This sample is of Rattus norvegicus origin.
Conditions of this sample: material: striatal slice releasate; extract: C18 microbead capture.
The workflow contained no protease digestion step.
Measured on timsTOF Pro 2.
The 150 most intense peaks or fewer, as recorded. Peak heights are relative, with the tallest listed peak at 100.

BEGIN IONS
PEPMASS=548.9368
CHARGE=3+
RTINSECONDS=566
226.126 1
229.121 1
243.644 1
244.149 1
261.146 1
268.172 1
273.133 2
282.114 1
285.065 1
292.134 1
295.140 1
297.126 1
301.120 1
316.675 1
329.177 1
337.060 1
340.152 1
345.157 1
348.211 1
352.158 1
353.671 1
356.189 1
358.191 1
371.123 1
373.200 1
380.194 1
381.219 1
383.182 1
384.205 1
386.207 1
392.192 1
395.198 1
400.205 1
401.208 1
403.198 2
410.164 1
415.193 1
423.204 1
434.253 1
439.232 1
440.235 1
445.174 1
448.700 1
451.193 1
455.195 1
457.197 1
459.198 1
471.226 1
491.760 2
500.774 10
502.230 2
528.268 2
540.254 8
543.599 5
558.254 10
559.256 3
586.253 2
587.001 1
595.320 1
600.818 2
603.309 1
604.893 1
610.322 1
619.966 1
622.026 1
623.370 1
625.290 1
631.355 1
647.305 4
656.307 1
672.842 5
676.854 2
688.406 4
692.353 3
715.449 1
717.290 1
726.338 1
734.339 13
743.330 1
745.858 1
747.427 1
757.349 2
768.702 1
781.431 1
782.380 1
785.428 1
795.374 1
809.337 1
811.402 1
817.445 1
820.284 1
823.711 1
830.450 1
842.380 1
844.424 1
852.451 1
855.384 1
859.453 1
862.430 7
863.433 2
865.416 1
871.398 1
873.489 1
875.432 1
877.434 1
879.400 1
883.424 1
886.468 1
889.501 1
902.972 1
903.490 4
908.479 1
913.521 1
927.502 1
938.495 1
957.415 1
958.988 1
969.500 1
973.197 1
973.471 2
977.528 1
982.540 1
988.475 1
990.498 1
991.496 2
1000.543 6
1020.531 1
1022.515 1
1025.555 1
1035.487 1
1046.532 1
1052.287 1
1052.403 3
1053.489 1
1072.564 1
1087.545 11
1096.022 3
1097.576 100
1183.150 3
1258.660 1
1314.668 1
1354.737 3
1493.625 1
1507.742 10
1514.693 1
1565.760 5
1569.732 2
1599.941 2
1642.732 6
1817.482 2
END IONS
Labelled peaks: y5 (647.305), y6 +S (734.339), y7 +K (862.430), y8 +Q (990.498), y9 +P (1087.545), y10++ +L (600.818), y12++ +GS (672.842), y13 +Y (1507.742), b2 +HY (301.120), b4 +GS (445.174), b5 +L (558.254), b7++ +PQ (392.192), b12++ (692.353), y4-NH3 (502.230), y7-H2O (844.424), y7-NH3++ (423.204), y8-NH3 (973.471), y13-NH3++ (745.858), b5-H2O (540.254), b7-H2O++ (383.182), a2 (273.133), int(QRT) (386.207), b5 isotope (559.256), y7 isotope (863.433)
Candidate sequences: {"HYGSLPQKSQRTQD": "99%"}
Theoretical neutral mass: 1643.8016 Da; Bond coverage: 9 of 13; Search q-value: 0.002; Protein match: Myelin basic protein (Mbp, P02688); Protein positions: 93-106; Taxon: Rattus norvegicus; Order not shown by the fragments: G3-S4, Q10-T12, Q13-D14